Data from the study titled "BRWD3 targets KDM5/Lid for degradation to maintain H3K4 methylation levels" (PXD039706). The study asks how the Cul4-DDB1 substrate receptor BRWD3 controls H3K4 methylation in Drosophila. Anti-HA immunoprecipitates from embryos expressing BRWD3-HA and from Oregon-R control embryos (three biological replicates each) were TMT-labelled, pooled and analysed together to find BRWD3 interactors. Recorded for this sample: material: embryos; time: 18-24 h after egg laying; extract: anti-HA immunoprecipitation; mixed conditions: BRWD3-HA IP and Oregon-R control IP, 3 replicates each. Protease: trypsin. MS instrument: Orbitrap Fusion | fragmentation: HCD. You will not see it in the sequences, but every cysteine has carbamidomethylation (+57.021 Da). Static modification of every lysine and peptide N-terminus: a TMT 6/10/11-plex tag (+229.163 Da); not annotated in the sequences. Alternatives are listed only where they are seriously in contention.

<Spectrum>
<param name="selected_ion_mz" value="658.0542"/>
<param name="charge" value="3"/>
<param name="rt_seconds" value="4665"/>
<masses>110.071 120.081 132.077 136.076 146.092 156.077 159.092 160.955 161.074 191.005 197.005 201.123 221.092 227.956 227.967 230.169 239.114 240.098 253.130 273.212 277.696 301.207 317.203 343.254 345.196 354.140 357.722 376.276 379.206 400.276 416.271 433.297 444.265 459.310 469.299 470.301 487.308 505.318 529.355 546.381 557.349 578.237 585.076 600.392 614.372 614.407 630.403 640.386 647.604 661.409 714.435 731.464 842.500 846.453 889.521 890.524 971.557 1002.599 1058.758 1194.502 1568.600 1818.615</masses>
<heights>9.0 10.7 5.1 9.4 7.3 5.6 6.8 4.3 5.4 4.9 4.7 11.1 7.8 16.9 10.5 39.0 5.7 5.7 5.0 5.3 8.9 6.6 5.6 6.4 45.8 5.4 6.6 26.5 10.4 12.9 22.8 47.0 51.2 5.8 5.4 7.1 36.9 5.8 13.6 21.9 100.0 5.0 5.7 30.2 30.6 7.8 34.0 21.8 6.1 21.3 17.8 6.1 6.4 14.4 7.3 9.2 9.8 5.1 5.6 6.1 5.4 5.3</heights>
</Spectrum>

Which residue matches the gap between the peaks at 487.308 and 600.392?
Subtraction gives 113.084, which matches the residue mass of leucine or isoleucine (L/I) (113.084).

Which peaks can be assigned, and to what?
intact tag = 230.169, a1 = 273.212, b1 = 301.207, y1 = 376.276, b2 = 400.276, y2-NH3 = 416.271, y2 = 433.297, a3 = 459.310, b3-H2O = 469.299, b3 = 487.308, y3-NH3 = 529.355, y3 = 546.381, b4 = 600.392, y4 = 661.409, b5 = 714.435, b6 = 842.500, y6 = 889.521, y7 = 1002.599

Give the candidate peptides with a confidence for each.
AVSLNQQLDLDLGK
Reliability: almost certain
Also possible: none close

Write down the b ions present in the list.
b1, b2, b3, b4, b5 and b6.

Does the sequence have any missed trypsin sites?
No.